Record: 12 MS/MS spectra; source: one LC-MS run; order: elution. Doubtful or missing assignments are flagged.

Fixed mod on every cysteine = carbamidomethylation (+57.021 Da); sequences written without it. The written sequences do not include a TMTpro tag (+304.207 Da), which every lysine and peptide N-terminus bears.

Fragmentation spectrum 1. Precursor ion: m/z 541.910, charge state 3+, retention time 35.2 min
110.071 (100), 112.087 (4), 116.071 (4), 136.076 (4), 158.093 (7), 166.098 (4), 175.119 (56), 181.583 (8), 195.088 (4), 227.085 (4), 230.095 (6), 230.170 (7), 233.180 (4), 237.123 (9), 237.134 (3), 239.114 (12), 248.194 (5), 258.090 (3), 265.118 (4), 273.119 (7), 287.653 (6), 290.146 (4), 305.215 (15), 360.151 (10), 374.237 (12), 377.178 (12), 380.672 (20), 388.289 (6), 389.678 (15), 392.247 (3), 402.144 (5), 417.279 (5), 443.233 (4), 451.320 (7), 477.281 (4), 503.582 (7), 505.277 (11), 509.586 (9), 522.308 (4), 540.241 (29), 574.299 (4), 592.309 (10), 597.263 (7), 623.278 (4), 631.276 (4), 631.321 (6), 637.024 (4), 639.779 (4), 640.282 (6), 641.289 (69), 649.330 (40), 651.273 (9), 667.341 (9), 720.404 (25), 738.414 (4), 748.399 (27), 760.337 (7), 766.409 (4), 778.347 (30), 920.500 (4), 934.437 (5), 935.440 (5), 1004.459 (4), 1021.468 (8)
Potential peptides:
#1 S[Phospho]MSGVHTYSDR 60%
#2 SMS[Phospho]GVHTYSDR 40%
Identified fragments (top candidate):
| m/z | ion |
|---|---|
| 110.07 | imm(H) |
| 112.09 | imm(R-NH3) |
| 136.08 | imm(Y) |
| 158.09 | y1-NH3 |
| 175.12 | y1 |
| 237.12 | int. TY-CO |
| 237.13 | int. VH |
| 239.11 | int. HT |
| 265.12 | int. TY |
| 273.12 | y2-NH3 |
| 290.15 | y2 |
| 305.22 | whole tag |
| 360.15 | y3-NH3 |
| 377.18 | y3 |
| 380.67 | y6-H2O++ |
| 389.68 | y6++ |
| 443.23 | b6-H3PO4++ |
| 505.28 | b2-H3PO4 |
| 540.24 | y4 |
| 592.31 | b3-H3PO4 |
| 623.28 | y5-H2O |
| 641.29 | y5 |
| 649.33 | b4-H3PO4 |
| 748.40 | b5-H3PO4 |
| 760.34 | y6-H2O |
| 778.35 | y6 |
| 934.44 | y8 |
| 935.44 | y8 isotope |
| 1021.47 | y9 |

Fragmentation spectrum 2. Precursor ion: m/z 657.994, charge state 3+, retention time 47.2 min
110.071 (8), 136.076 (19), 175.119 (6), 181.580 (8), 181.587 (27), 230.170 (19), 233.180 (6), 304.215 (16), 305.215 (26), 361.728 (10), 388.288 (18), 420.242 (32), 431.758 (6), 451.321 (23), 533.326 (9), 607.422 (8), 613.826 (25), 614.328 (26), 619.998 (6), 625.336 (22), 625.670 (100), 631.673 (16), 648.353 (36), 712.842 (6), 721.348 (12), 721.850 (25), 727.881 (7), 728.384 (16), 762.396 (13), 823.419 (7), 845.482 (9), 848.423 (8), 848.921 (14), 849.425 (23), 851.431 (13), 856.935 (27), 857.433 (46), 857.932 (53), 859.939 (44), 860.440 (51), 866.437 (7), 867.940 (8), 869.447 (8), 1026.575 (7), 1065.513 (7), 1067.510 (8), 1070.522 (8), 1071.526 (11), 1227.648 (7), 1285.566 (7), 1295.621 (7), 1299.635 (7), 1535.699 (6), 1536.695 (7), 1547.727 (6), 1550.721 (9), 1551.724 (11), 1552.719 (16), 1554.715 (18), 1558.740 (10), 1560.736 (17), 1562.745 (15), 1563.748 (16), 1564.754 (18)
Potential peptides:
#1 DLDNSYAS[Phospho]DRK 98%
Identified fragments:
| m/z | ion |
|---|---|
| 136.08 | imm(Y) |
| 304.22 | y2++ |
| 305.22 | whole tag |
| 361.73 | y3++ |
| 420.24 | b1 |
| 431.76 | y5-H3PO4++ |
| 451.32 | y1 |
| 533.33 | b2 |
| 607.42 | y2 |
| 613.83 | y8-H3PO4++ |
| 614.33 | y8-H3PO4++ isotope |
| 625.34 | parent-H3PO4+++ |
| 648.35 | b3 |
| 727.88 | y10-H3PO4++ |
| 762.40 | b4 |
| 849.43 | b5 |
| 1065.51 | b7-H2O |
| 1535.70 | y10-NH3 |
| 1536.70 | y10-NH3 isotope |

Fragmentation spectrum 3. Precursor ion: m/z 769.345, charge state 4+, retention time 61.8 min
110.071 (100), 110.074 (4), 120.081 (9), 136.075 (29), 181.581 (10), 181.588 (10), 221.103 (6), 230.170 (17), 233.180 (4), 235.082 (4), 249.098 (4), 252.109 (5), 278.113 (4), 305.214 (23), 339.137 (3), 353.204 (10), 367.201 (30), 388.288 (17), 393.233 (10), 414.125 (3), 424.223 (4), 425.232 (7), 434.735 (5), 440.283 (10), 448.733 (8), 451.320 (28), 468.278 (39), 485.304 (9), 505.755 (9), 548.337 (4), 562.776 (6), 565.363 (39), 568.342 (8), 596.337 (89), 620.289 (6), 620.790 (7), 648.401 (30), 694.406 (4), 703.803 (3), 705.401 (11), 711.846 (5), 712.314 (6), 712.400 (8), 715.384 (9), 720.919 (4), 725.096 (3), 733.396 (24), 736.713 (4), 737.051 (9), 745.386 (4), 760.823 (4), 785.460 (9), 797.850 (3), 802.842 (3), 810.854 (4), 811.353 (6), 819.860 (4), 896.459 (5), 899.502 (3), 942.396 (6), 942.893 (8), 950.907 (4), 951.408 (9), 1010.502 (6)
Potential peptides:
#1 YQHYNNDS[Phospho]DNTFDLNHM[Oxidation]NK 95%
#2 YQHYNNDSDNT[Phospho]FDLNHM[Oxidation]NK 5%
Identified fragments (top candidate):
| m/z | ion |
|---|---|
| 110.07 | imm(H) |
| 120.08 | imm(F) |
| 136.08 | imm(Y) |
| 252.11 | int. NH |
| 278.11 | int. YN |
| 305.21 | whole tag |
| 367.20 | b3++ |
| 393.23 | y4-CH4SO++ |
| 425.23 | y4++ |
| 440.28 | a1 |
| 448.73 | b4++ |
| 451.32 | y1 |
| 468.28 | b1 |
| 505.76 | b5++ |
| 548.34 | y2-NH3 |
| 562.78 | b6++ |
| 565.36 | y2 |
| 568.34 | a2 |
| 596.34 | b2 |
| 620.29 | b7++ |
| 620.79 | b7++ isotope |
| 648.40 | y3-CH4SO |
| 705.40 | a3 |
| 712.31 | b9-H3PO4++ |
| 712.40 | y3 |
| 715.38 | b3-H2O |
| 733.40 | b3 |
| 785.46 | y4-CH4SO |
| 819.86 | b11-H3PO4++ |
| 896.46 | b4 |
| 899.50 | y5-CH4SO |
| 950.91 | b13-H3PO4++ |
| 951.41 | b13-H3PO4++ isotope |
| 1010.50 | b5 |

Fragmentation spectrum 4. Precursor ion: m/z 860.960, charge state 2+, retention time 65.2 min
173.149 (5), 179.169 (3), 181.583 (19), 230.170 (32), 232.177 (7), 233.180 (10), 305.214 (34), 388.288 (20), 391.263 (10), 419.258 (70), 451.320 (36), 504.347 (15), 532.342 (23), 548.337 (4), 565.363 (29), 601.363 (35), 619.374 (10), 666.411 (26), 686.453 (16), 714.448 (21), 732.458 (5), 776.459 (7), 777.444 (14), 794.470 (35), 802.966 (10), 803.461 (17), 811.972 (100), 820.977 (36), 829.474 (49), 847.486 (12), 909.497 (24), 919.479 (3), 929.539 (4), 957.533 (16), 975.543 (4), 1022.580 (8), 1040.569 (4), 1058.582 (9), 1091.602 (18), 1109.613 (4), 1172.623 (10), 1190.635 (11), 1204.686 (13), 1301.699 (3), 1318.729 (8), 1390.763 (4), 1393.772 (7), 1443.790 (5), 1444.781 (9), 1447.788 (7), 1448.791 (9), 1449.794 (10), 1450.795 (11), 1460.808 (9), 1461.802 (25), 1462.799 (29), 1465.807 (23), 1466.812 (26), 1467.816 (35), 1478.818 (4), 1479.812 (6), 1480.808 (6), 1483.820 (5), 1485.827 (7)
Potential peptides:
#1 NIS[Phospho]IDQTNK 99%
Identified fragments:
| m/z | ion |
|---|---|
| 305.21 | whole tag |
| 391.26 | a1 |
| 419.26 | b1 |
| 451.32 | y1 |
| 504.35 | a2 |
| 532.34 | b2 |
| 548.34 | y2-NH3 |
| 565.36 | y2 |
| 601.36 | b3-H3PO4 |
| 666.41 | y3 |
| 714.45 | b4-H3PO4 |
| 776.46 | y4-H2O |
| 777.44 | y4-NH3 |
| 794.47 | y4 |
| 811.97 | parent-H3PO4++ |
| 829.47 | b5-H3PO4 |
| 909.50 | y5 |
| 957.53 | b6-H3PO4 |
| 1022.58 | y6 |
| 1058.58 | b7-H3PO4 |
| 1091.60 | y7-H3PO4 |
| 1172.62 | b8-H3PO4 |
| 1204.69 | y8-H3PO4 |

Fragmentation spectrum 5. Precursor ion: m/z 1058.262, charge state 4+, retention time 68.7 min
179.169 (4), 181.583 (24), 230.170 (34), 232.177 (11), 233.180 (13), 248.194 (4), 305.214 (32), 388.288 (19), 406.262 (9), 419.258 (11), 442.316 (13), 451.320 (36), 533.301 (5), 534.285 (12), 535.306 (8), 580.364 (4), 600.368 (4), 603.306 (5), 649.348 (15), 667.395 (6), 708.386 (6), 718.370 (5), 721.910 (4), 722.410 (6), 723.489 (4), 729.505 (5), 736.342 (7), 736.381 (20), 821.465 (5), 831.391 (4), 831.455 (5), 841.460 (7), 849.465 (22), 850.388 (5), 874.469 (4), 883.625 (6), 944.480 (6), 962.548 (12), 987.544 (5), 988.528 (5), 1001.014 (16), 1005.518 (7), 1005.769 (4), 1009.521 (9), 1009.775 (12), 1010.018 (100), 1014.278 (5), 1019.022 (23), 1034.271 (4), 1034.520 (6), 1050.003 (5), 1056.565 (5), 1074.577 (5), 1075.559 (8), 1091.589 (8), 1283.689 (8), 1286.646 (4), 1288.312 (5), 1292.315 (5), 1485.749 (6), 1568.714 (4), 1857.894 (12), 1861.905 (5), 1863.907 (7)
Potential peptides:
#1 TENSLLENNS[Phospho]NENKS[Phospho]ETDNENSDKK 45%
#2 TENSLLENNS[Phospho]NENKSET[Phospho]DNENSDKK 20%
#3 TENSLLENNSNENKS[Phospho]ET[Phospho]DNENSDKK 20%
Identified fragments (top candidate):
| m/z | ion |
|---|---|
| 305.21 | whole tag |
| 406.26 | b1 |
| 442.32 | y2++ |
| 451.32 | y1 |
| 535.31 | b2 |
| 600.37 | y5++ |
| 649.35 | b3 |
| 708.39 | a4 |
| 718.37 | b4-H2O |
| 721.91 | y7++ |
| 722.41 | y7++ isotope |
| 736.38 | b4 |
| 821.47 | a5 |
| 831.46 | b5-H2O |
| 849.47 | b5 |
| 883.63 | y2 |
| 962.55 | b6 |
| 1091.59 | b7 |
| 1863.91 | y24-H3PO4++ |

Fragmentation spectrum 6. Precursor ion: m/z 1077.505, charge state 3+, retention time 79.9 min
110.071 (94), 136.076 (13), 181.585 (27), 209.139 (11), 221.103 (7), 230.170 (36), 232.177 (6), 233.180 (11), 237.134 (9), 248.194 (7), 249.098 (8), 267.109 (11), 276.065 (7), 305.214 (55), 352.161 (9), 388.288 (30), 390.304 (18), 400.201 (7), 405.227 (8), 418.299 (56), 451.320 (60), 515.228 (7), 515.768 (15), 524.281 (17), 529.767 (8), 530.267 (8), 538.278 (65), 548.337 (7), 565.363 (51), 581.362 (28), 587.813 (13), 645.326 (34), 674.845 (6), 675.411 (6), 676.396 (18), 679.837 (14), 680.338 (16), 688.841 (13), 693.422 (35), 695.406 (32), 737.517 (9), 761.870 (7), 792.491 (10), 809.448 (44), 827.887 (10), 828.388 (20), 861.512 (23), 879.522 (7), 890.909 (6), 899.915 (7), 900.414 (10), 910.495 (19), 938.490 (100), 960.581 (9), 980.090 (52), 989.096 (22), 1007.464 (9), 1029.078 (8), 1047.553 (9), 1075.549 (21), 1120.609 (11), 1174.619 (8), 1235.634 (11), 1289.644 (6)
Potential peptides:
#1 LYNNEHVDSYDSGVDCVS[Phospho]VQNK 99%
Identified fragments:
| m/z | ion |
|---|---|
| 110.07 | imm(H) |
| 136.08 | imm(Y) |
| 209.14 | int. HV-CO |
| 237.13 | int. HV |
| 249.10 | int. EH-H2O |
| 267.11 | int. EH |
| 276.07 | int. DC |
| 305.21 | whole tag |
| 352.16 | int. HVD |
| 390.30 | a1 |
| 418.30 | b1 |
| 451.32 | y1 |
| 529.77 | b6-NH3++ |
| 530.27 | b6-NH3++ isotope |
| 538.28 | b6++ |
| 548.34 | y2-NH3 |
| 565.36 | y2 |
| 581.36 | b2 |
| 587.81 | b7++ |
| 645.33 | b8++ |
| 675.41 | y3-H2O |
| 676.40 | y3-NH3 |
| 679.84 | b9-H2O++ |
| 680.34 | b9-H2O++ isotope |
| 688.84 | b9++ |
| 693.42 | y3 |
| 695.41 | b3 |
| 792.49 | y4 |
| 809.45 | b4 |
| 827.89 | b11++ |
| 861.51 | y5-H3PO4 |
| 890.91 | b13-H2O++ |
| 899.92 | b13++ |
| 900.41 | b13++ isotope |
| 910.50 | a5 |
| 938.49 | b5 |
| 960.58 | y6-H3PO4 |
| 1047.55 | a6 |
| 1075.55 | b6 |
| 1120.61 | y7-H3PO4 |
| 1174.62 | b7 |
| 1235.63 | y8-H3PO4 |
| 1289.64 | b8 |

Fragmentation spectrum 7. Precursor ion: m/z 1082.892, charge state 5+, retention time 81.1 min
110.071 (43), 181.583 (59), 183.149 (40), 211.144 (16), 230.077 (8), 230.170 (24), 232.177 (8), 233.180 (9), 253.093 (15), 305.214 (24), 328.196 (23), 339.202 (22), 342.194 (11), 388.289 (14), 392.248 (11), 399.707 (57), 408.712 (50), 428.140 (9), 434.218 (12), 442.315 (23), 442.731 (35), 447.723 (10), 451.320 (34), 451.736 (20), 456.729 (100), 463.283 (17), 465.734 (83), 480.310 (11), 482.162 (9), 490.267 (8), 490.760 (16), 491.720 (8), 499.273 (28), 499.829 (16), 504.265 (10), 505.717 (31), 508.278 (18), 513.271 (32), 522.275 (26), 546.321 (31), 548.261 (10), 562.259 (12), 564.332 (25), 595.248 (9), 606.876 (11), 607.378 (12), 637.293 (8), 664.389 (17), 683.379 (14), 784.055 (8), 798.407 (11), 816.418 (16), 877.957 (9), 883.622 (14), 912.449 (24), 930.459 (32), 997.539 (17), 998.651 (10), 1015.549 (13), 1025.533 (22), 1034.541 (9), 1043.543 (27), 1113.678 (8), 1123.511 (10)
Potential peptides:
#1 SAT[Phospho]HDNIPIQSNDQENYDIDDDIHDNDINDM[Oxidation]DDVDDKK 60%
#2 SATHDNIPIQS[Phospho]NDQENYDIDDDIHDNDINDM[Oxidation]DDVDDKK 25%
Identified fragments (top candidate):
| m/z | ion |
|---|---|
| 110.07 | imm(H) |
| 183.15 | int. IP-CO |
| 211.14 | int. IP |
| 230.08 | int. DN |
| 253.09 | int. HD |
| 305.21 | whole tag |
| 339.20 | int. PIQ |
| 342.19 | b4-H3PO4++ |
| 392.25 | b1 |
| 399.71 | b5-H3PO4++ |
| 442.32 | y2++ |
| 451.32 | y1 |
| 456.73 | b6-H3PO4++ |
| 463.28 | b2 |
| 482.16 | int. HDND |
| 499.83 | y3++ |
| 505.72 | b6++ |
| 513.27 | b7-H3PO4++ |
| 546.32 | b3-H3PO4 |
| 562.26 | b7++ |
| 606.88 | y5++ |
| 607.38 | y5++ isotope |
| 664.39 | y6++ |
| 683.38 | b4-H3PO4 |
| 798.41 | b5-H3PO4 |
| 883.62 | y2 |
| 912.45 | b6-H3PO4 |
| 998.65 | y3 |
| 1025.53 | b7-H3PO4 |
| 1113.68 | y4 |
| 1123.51 | b7 |

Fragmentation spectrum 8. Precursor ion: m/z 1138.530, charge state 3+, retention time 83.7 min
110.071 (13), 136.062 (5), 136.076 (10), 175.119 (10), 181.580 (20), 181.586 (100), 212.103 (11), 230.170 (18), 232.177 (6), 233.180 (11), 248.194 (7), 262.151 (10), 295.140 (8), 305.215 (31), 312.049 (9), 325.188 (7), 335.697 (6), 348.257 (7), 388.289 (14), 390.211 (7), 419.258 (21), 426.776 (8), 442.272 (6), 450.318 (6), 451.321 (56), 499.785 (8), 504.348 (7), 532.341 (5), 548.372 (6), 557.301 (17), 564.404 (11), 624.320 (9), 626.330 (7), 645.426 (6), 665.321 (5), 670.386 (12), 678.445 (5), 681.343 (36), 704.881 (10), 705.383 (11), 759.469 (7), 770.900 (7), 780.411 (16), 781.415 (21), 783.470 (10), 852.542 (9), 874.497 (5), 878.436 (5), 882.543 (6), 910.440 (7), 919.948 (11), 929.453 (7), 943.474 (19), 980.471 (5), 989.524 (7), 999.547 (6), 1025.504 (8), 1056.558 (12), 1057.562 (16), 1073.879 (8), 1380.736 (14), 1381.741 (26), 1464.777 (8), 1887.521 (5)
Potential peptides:
#1 KDET[Phospho]AASDCADT[Phospho]PNILYVGPHQSR 45%
#2 KDETAAS[Phospho]DCADT[Phospho]PNILYVGPHQSR 40%
#3 other 15%
Identified fragments (top candidate):
| m/z | ion |
|---|---|
| 110.07 | imm(H) |
| 136.08 | imm(Y) |
| 175.12 | y1 |
| 262.15 | y2 |
| 305.22 | whole tag |
| 325.19 | int. PNI |
| 390.21 | y3 |
| 426.78 | b2++ |
| 624.32 | y5 |
| 681.34 | y6 |
| 704.88 | b8-H3PO4++ |
| 705.38 | b8-H3PO4++ isotope |
| 780.41 | y7 |
| 852.54 | b2 |
| 943.47 | y8 |
| 1056.56 | y9 |
| 1057.56 | y9 isotope |
| 1380.74 | y12 |

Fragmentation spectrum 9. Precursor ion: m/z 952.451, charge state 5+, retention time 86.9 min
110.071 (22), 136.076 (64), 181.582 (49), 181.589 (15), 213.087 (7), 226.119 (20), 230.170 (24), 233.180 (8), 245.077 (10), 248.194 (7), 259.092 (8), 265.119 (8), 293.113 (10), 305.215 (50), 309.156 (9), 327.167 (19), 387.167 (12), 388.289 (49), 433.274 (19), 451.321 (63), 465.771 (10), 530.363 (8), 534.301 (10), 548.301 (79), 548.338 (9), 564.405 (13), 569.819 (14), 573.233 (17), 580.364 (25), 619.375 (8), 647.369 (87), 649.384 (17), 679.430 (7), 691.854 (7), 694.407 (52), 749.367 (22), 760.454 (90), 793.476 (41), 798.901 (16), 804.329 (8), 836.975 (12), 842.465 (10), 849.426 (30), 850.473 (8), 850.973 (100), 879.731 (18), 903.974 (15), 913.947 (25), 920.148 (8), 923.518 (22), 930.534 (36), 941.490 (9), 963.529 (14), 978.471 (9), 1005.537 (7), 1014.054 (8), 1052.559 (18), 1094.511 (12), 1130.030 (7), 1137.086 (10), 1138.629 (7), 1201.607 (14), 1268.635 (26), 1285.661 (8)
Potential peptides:
#1 QDVLYETDKPQTMDEAS[Phospho]YEETVDEDAHHVNEK 90%
#2 QDVLYETDKPQTMDEASY[Phospho]EETVDEDAHHVNEK 10%
Identified fragments (top candidate):
| m/z | ion |
|---|---|
| 110.07 | imm(H) |
| 136.08 | imm(Y) |
| 226.12 | int. PQ |
| 245.08 | int. DE |
| 259.09 | int. EE |
| 265.12 | int. YE-CO |
| 293.11 | int. YE |
| 305.22 | whole tag |
| 309.16 | int. PQT-H2O |
| 327.17 | int. PQT |
| 433.27 | b1 |
| 451.32 | y1 |
| 465.77 | y5++ |
| 530.36 | int. KP |
| 534.30 | y6++ |
| 548.30 | b2 |
| 548.34 | int. DK |
| 569.82 | y7++ |
| 573.23 | int. PQTMD |
| 580.36 | y2 |
| 619.38 | a3 |
| 647.37 | b3 |
| 649.38 | int. TDK |
| 691.85 | y9++ |
| 694.41 | y3 |
| 749.37 | y10++ |
| 760.45 | b4 |
| 793.48 | y4 |
| 798.90 | y11++ |
| 842.47 | b9-NH3++ |
| 849.43 | y12++ |
| 850.97 | b9++ |
| 913.95 | y13++ |
| 923.52 | b5 |
| 930.53 | y5 |
| 963.53 | b11++ |
| 978.47 | y14++ |
| 1005.54 | b12-NH3++ |
| 1014.05 | b12++ |
| 1052.56 | b6 |
| 1094.51 | y16-H3PO4++ |
| 1130.03 | y17-H3PO4++ |
| 1137.09 | b14++ |
| 1138.63 | y7 |
| 1201.61 | b15++ |
| 1268.64 | b8 |

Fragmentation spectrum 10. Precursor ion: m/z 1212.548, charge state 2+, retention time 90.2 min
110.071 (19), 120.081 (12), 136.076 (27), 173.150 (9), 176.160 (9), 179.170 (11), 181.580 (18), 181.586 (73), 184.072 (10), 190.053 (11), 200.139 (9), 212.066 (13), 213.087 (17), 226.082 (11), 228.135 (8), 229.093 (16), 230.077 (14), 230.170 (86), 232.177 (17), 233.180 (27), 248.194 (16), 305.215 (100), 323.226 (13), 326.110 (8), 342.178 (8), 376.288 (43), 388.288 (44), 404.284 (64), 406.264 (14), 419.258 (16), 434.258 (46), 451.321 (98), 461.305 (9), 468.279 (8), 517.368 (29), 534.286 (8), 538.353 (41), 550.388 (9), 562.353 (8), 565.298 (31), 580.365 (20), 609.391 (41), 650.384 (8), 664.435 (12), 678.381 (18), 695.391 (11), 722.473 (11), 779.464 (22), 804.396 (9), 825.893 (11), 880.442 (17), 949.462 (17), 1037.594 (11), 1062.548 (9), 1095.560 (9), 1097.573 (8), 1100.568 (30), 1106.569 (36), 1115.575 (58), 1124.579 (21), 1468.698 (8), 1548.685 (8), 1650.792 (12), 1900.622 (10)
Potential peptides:
#1 VLFDS[Phospho]SS[Phospho]EREDDEK 50%
#2 VLFDS[Phospho]S[Phospho]SEREDDEK 40%
#3 VLFDSS[Phospho]S[Phospho]EREDDEK 5%
Identified fragments (top candidate):
| m/z | ion |
|---|---|
| 120.08 | imm(F) |
| 305.22 | whole tag |
| 376.29 | a1 |
| 404.28 | b1 |
| 451.32 | y1 |
| 517.37 | b2 |
| 562.35 | y2-H2O |
| 580.37 | y2 |
| 664.44 | b3 |
| 695.39 | y3 |
| 779.46 | b4 |
| 1095.56 | y6 |

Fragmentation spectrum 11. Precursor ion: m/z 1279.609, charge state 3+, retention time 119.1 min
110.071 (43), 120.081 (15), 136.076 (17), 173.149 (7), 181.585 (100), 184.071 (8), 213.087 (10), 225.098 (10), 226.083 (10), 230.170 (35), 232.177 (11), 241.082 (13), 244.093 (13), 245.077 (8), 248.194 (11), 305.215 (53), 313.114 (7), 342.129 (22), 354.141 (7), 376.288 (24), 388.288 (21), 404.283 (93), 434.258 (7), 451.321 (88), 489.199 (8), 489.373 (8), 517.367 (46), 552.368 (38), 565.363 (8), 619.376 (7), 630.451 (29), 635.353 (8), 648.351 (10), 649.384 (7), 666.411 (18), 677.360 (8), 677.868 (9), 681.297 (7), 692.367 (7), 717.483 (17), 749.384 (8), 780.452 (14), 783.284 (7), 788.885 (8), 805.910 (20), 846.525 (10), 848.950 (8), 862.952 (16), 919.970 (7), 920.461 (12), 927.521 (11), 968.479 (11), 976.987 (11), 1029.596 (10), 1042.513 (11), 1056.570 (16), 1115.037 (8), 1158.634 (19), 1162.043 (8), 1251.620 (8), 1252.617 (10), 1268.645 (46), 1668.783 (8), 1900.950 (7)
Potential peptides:
#1 VILSES[Phospho]NEHSNNLDNFEEIPDEFNNTK 99%
Identified fragments:
| m/z | ion |
|---|---|
| 110.07 | imm(H) |
| 120.08 | imm(F) |
| 213.09 | int. PD |
| 225.10 | int. HS |
| 226.08 | int. NE-H2O |
| 244.09 | int. NE |
| 245.08 | int. DE |
| 305.22 | whole tag |
| 342.13 | int. PDE |
| 354.14 | int. EHS |
| 376.29 | a1 |
| 404.28 | b1 |
| 451.32 | y1 |
| 489.20 | int. PDEF |
| 489.37 | a2 |
| 517.37 | b2 |
| 552.37 | y2 |
| 630.45 | b3 |
| 648.35 | b9-H3PO4++ |
| 649.38 | y3-NH3 |
| 666.41 | y3 |
| 717.48 | b4 |
| 780.45 | y4 |
| 805.91 | b12-H3PO4++ |
| 846.53 | b5 |
| 919.97 | b14-H3PO4++ |
| 927.52 | y5 |
| 976.99 | b15-H3PO4++ |
| 1029.60 | b7-H3PO4 |
| 1056.57 | y6 |
| 1115.04 | b17-H3PO4++ |
| 1158.63 | b8-H3PO4 |
| 1251.62 | y8-NH3 |
| 1252.62 | y8-NH3 isotope |
| 1268.65 | y8 |

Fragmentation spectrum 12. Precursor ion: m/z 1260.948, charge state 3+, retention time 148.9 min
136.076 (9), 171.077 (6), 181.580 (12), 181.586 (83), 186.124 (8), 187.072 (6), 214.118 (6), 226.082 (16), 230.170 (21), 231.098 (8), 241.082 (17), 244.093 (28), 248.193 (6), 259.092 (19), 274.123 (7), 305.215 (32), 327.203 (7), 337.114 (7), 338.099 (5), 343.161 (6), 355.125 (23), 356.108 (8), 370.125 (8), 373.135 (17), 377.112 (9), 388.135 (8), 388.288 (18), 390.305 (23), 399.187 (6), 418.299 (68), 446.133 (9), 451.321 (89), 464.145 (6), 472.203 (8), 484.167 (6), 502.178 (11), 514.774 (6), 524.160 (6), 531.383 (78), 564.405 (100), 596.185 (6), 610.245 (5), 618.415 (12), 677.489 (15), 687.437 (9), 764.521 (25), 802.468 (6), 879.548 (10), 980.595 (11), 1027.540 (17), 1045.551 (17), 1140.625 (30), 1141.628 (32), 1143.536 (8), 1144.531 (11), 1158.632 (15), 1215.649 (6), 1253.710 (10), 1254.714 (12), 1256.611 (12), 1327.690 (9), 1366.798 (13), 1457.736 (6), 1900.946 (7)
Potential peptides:
#1 IISS[Phospho]DNELGEENEEEENVIICTDSILK 98%
Identified fragments:
| m/z | ion |
|---|---|
| 186.12 | int. NV-CO |
| 187.07 | int. GE |
| 214.12 | int. NV |
| 226.08 | int. NE-H2O |
| 231.10 | int. EE-CO |
| 241.08 | int. EE-H2O |
| 244.09 | int. NE |
| 259.09 | int. EE |
| 274.12 | int. IC |
| 305.22 | whole tag |
| 327.20 | int. NVI |
| 343.16 | int. ENV |
| 355.13 | int. EEN-H2O |
| 370.13 | int. EEE-H2O |
| 373.14 | int. EEN |
| 377.11 | int. CTD |
| 388.14 | int. EEE |
| 390.31 | a1 |
| 418.30 | b1 |
| 451.32 | y1 |
| 464.15 | int. CTDS |
| 472.20 | int. DNEL |
| 502.18 | int. EENE |
| 531.38 | b2 |
| 564.41 | y2 |
| 618.42 | b3 |
| 677.49 | y3 |
| 687.44 | b4-H3PO4 |
| 764.52 | y4 |
| 802.47 | b5-H3PO4 |
| 879.55 | y5 |
| 980.60 | y6 |
| 1045.55 | b7-H3PO4 |
| 1140.63 | y7 |
| 1141.63 | y7 isotope |
| 1143.54 | b7 |
| 1144.53 | b7 isotope |
| 1158.63 | b8-H3PO4 |
| 1215.65 | b9-H3PO4 |
| 1253.71 | y8 |
| 1254.71 | y8 isotope |
| 1256.61 | b8 |
| 1366.80 | y9 |

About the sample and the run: The biological material was derived from Plasmodium falciparum 3D7. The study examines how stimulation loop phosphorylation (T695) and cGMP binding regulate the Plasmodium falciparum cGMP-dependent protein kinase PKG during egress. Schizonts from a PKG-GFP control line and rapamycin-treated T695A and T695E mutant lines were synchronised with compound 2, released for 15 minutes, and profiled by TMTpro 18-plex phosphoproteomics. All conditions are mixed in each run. Experimental condition: strain: 3D7; material: schizonts; treatment: compound 2 for 2 h then washout for 15 min; extract: phosphopeptides (SMOAC TiO2 and Fe-NTA), high pH reversed-phase fraction; tmt mix: PKG-GFP control, pkg T695A and pkg T695E lines (rapamycin treated), 3 biological x 2 technical replicates; fraction: 4. Protein digestion was performed with trypsin. Fragmentation was carried out by HCD, with Orbitrap Eclipse as the instrument.